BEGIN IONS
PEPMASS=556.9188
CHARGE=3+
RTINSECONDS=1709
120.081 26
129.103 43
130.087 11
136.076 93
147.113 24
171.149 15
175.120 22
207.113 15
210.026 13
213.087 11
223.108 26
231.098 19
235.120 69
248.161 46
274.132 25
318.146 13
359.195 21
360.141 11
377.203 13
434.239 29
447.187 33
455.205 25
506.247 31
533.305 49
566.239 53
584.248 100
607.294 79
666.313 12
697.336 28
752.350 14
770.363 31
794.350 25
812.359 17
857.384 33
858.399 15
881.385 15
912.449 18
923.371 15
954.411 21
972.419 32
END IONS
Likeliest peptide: HPGYEIDSYTEETK
Est. probability: 99%
Elemental formula: C73H105N17O28
Monoisotopic mass: 1667.7315 Da
Precursor error: +1.8 ppm
Intensity explained: 79%
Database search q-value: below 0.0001
Protein match: Maf-like protein (FUG_LOCUS541866, A0A2H3HKL5)
Neutral mass: 1667.735 Da
Peak assignments: y1 = 147.113; y2 = 248.161; y3 = 377.203; y4 = 506.247; y5 = 607.294; y6 = 770.363; y7 = 857.384; y8 = 972.419; b2 = 235.120; b4 = 455.205; b5 = 584.248; b6 = 697.336; b7 = 812.359; y1-H2O = 129.103; y1-NH3 = 130.087; y3-H2O = 359.195; y6-H2O = 752.350; y8-H2O = 954.411; b3-H2O = 274.132; b5-H2O = 566.239; b7-H2O = 794.350; b8-H2O = 881.385; int. TE-H2O = 213.087; int. TE = 231.098; int. PGY = 318.146; int. TEE = 360.141; int. PGYE = 447.187; immonium Y = 136.076

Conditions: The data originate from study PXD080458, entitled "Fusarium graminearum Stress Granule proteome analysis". In terms of species, the sample is from Fusarium graminearum. Experimental condition: extract: stress granule-enriched fraction. Proteins were subjected to digestion with trypsin. The mass spectrometer used for acquisition was Q Exactive.